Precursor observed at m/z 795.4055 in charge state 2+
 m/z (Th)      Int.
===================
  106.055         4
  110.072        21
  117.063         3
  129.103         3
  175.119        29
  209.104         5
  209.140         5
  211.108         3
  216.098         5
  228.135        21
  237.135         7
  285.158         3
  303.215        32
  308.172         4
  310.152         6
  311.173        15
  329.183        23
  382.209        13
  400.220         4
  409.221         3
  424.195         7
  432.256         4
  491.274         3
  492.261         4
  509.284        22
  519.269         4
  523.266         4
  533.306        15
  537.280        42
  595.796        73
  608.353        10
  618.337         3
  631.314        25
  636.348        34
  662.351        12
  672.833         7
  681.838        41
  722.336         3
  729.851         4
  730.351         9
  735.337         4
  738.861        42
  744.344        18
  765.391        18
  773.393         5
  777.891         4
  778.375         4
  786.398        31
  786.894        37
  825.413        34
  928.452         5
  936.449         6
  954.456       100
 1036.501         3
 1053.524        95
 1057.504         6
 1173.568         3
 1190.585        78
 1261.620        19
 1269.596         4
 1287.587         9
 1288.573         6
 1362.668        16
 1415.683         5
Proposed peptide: INTAHVEYETEKR
Confidence: 99%
Modified residues: none; Precursor mass error: +7.5 ppm; Explained intensity: 93%; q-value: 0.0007; Protein match: Elongation factor Tu (tuf, A0A1M6M036); Protein positions: 63-75; Observed mass: 1588.796 Da
Fragment matches:
- imm. H, 110.072
- y1+, 175.119
- internal AH, 209.104
- internal HV-CO, 209.140
- b2-NH3+, 211.108
- internal NT, 216.098
- b2+, 228.135
- internal HV, 237.135
- y2+, 303.215
- internal AHV, 308.172
- internal TAH, 310.152
- b3-H2O+, 311.173
- b3+, 329.183
- b4-H2O+, 382.209
- b4+, 400.220
- internal TAHV, 409.221
- internal NTAH, 424.195
- y3+, 432.256
- a5+, 509.284
- b5-H2O+, 519.269
- y4+, 533.306
- b5+, 537.280
- y9++, 595.796
- a6+, 608.353
- b6-H2O+, 618.337
- y10++, 631.314
- b6+, 636.348
- y5+, 662.351
- y11-H2O++, 672.833
- y11++, 681.838
- y12-H2O++, 729.851
- y12-NH3++, 730.351
- y12++, 738.861
- b7+, 765.391
- precursor-H2O++, 786.398
- precursor-NH3++, 786.894
- y6+, 825.413
- b8+, 928.452
- y7-H2O+, 936.449
- y7+, 954.456
- y8-NH3+, 1036.501
- y8+, 1053.524
- b9+, 1057.504
- y9+, 1190.585
- y10+, 1261.620
- b11+, 1287.587
- y11+, 1362.668
- b12+, 1415.683

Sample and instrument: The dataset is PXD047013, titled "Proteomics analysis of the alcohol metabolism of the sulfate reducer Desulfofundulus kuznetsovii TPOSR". The material is from Desulfofundulus sp. TPOSR. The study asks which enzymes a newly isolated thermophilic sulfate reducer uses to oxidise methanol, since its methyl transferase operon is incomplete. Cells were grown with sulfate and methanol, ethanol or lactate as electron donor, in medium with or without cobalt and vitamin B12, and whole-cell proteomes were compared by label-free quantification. Sample conditions: strain: TPOSR (DSM 110707); genome: GCF_011393055.1; material: cells; treatment: lactate (20 mM) as electron donor; time: mid-exponential phase. Digestion protease: trypsin. Spectra were acquired by HCD fragmentation; the instrument was Orbitrap Exploris 480.